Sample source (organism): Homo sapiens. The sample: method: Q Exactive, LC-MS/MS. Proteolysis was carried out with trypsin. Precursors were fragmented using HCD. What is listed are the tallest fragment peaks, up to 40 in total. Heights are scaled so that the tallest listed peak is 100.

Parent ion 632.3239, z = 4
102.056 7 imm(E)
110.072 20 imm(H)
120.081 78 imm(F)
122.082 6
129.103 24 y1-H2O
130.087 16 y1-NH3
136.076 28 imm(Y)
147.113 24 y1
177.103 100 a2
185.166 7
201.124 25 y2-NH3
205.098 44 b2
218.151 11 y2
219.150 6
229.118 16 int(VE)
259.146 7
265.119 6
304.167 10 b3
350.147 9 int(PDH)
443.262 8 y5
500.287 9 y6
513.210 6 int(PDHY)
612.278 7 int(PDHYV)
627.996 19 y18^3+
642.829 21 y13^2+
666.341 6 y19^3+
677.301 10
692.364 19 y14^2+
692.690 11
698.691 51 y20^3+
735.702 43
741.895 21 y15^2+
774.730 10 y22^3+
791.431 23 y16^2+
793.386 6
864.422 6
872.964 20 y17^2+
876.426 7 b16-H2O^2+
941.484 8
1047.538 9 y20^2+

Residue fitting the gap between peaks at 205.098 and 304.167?
A residue mass of 99.068, that of valine (V), matches the observed gap of 99.069.

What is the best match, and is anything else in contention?
GFVEPDHYVVVGAQRDAWGPGAAK
Estimated confidence: 99%

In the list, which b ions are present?
b2 and b3.